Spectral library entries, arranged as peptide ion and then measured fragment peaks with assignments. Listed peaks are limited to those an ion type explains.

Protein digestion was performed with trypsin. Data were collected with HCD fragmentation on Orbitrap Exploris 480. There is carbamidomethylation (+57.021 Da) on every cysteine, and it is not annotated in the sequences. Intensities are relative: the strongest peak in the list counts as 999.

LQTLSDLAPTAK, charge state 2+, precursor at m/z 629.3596
* m/z 1016.560 (I=999) <y_10>
* m/z 242.149 (I=646) <b_2>
* m/z 802.429 (I=561) <y_8>
* m/z 416.249 (I=528) <y_4>
* m/z 915.513 (I=289) <y_9>
* m/z 343.197 (I=215) <b_3>
* m/z 225.123 (I=215) <b_2-NH3>
* m/z 715.397 (I=160) <y_7>
* m/z 487.286 (I=145) <y_5>
* m/z 325.186 (I=138) <b_3-H2O>
* m/z 600.370 (I=136) <y_6>
* m/z 201.123 (I=109) <y_2-NH3>
* m/z 563.808 (I=95) <y_11-H2O²⁺>
* m/z 147.112 (I=91) <y_1>
* m/z 1127.595 (I=84) <y_11-NH3>
* m/z 187.144 (I=74) <internal TL-CO>
* m/z 129.102 (I=72) <y_1-H2O>
* m/z 197.128 (I=64) <internal TL-H2O>
* m/z 215.138 (I=57) <internal TL>
* m/z 398.239 (I=56) <y_4-H2O>
* m/z 214.154 (I=48) <a_2>
* m/z 998.551 (I=47) <y_10-H2O>
* m/z 438.272 (I=47) <b_4-H2O>
* m/z 185.129 (I=42) <internal LA>
* m/z 218.150 (I=41) <y_2>
* m/z 326.173 (I=40) <b_3-NH3>
P(correct): 0.99

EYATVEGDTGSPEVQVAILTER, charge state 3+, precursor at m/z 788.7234
* m/z 702.415 (I=999) <y_6>
* m/z 801.483 (I=539) <y_7>
* m/z 929.542 (I=526) <y_8>
* m/z 631.379 (I=399) <y_5>
* m/z 518.294 (I=293) <y_4>
* m/z 227.102 (I=292) <internal PE>
* m/z 1254.706 (I=229) <y_11>
* m/z 405.208 (I=202) <y_3>
* m/z 1110.462 (I=196) <b_11>
* m/z 546.255 (I=182) <b_5-H2O>
* m/z 175.119 (I=181) <y_1>
* m/z 627.859 (I=176) <y_11²⁺>
* m/z 1028.618 (I=167) <y_9>
* m/z 447.187 (I=166) <b_4-H2O>
* m/z 228.134 (I=162) <internal VQ>
* m/z 1092.458 (I=147) <b_11-H2O>
* m/z 1336.555 (I=136) <b_13>
* m/z 265.119 (I=132) <a_2>
* m/z 454.231 (I=128) <internal PEVQ>
* m/z 136.076 (I=116) <Imm-Y>
* m/z 326.171 (I=115) <internal PEV>
* m/z 101.071 (I=103) <Imm-Q>
* m/z 293.113 (I=96) <b_2>
* m/z 199.108 (I=92) <internal PE-CO>
* m/z 693.317 (I=70) <b_6>
P(correct): 0.99

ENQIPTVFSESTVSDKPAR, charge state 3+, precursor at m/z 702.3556
* m/z 810.914 (I=999) <y_15²⁺>
* m/z 354.141 (I=499) <b_3-H2O>
* m/z 372.151 (I=446) <b_3>
* m/z 101.071 (I=230) <Imm-Q>
* m/z 226.082 (I=196) <b_2-H2O>
* m/z 1323.653 (I=171) <y_12>
* m/z 471.305 (I=155) <y_4>
* m/z 1176.583 (I=152) <y_11>
* m/z 960.512 (I=136) <y_9>
* m/z 244.092 (I=123) <b_2>
* m/z 673.360 (I=116) <y_6>
* m/z 867.459 (I=101) <y_16²⁺>
* m/z 343.208 (I=100) <y_3>
* m/z 243.108 (I=96) <internal NQ>
* m/z 280.165 (I=96) <internal PTV-H2O>
* m/z 662.332 (I=90) <y_12²⁺>
* m/z 485.234 (I=89) <b_4>
* m/z 199.108 (I=89) <internal PT>
* m/z 1089.553 (I=79) <y_10>
* m/z 298.176 (I=73) <internal PTV>
* m/z 181.097 (I=73) <internal PT-H2O>
* m/z 873.479 (I=69) <y_8>
* m/z 772.433 (I=66) <y_7>
* m/z 802.406 (I=64) <y_15-NH3²⁺>
* m/z 711.865 (I=62) <y_13²⁺>
* m/z 175.118 (I=62) <y_1>
* m/z 801.912 (I=56) <y_15-H2O²⁺>
* m/z 762.387 (I=52) <y_14²⁺>
* m/z 445.245 (I=48) <internal PTVF>
* m/z 120.081 (I=47) <Imm-F>
* m/z 467.226 (I=47) <b_4-H2O>
* m/z 171.113 (I=47) <internal PT-CO>
* m/z 102.055 (I=41) <a_1>
* m/z 201.124 (I=41) <internal TV>
P(correct): 0.99

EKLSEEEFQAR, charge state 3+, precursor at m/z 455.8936
* m/z 120.081 (I=999) <Imm-F>
* m/z 102.055 (I=870) <a_1>
* m/z 521.283 (I=794) <y_4>
* m/z 374.215 (I=578) <y_3>
* m/z 246.156 (I=409) <y_2>
* m/z 650.324 (I=352) <y_5>
* m/z 175.119 (I=331) <y_1>
* m/z 357.187 (I=239) <y_3-NH3>
* m/z 240.134 (I=170) <b_2-H2O>
* m/z 569.295 (I=148) <b_5-H2O>
* m/z 101.071 (I=140) <Imm-Q>
* m/z 353.218 (I=129) <b_3-H2O>
* m/z 632.318 (I=118) <y_5-H2O>
* m/z 698.338 (I=114) <b_6-H2O>
* m/z 779.368 (I=101) <y_6>
* m/z 261.145 (I=99) <y_4²⁺>
* m/z 440.252 (I=99) <b_4-H2O>
* m/z 845.387 (I=90) <b_7>
* m/z 716.344 (I=87) <b_6>
* m/z 504.252 (I=69) <y_4-NH3>
* m/z 827.373 (I=68) <b_7-H2O>
* m/z 587.308 (I=65) <b_5>
* m/z 276.135 (I=65) <internal FQ>
* m/z 158.092 (I=61) <y_1-NH3>
P(correct): 0.99